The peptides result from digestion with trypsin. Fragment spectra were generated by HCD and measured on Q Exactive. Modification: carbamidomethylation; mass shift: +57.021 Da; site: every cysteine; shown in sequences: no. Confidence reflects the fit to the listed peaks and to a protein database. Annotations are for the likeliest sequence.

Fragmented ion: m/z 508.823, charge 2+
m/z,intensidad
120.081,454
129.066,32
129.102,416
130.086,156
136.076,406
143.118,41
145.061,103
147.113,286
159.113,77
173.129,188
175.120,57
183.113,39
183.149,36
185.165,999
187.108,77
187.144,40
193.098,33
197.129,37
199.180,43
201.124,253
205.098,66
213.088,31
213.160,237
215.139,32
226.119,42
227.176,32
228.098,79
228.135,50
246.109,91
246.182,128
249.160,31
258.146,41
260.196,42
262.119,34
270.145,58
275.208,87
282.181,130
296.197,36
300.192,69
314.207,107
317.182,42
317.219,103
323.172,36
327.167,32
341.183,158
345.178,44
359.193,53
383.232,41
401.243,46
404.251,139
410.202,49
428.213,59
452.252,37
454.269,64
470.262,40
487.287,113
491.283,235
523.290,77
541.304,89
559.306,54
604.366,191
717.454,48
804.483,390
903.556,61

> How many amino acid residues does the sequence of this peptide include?
10 residues.

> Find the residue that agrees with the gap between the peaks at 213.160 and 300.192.
Spacing 87.032 -> serine (S), residue mass 87.032.

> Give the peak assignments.
185.17 = a2; 129.10 = y1-H2O; 804.48 = y8; 147.11 = y1; 201.12 = int. SL; 213.16 = b2; 491.28 = y5; 604.37 = y6; 173.13 = int. SL-CO; 130.09 = y1-NH3; 404.25 = y4; 282.18 = b3-H2O; 246.18 = y2; 314.21 = int. SLL; 317.22 = y3; 246.11 = int. SSA; 228.10 = int. SSA-H2O; 159.11 = int. VS-CO; 187.11 = int. VS; 300.19 = b3; 903.56 = y9; 359.19 = int. LSSA; 717.45 = y7; 401.24 = int. SLLS; 345.18 = int. SSAV; 199.18 = int. LL-CO; 258.15 = int. SAV; 183.11 = int. SL-H2O; 296.20 = int. SLL-H2O; 227.18 = int. LL

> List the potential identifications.
IVSLLSSAVK - 0.99

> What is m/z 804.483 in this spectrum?
Ion y8 is the peak at m/z 804.483: the last 8 residues (SLLSSAVK), charge 1+.

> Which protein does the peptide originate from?
Peptidase, M20/M25/M40 family (TDE_0068, Q73RM0), residues 335 to 344.

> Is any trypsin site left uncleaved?
Zero.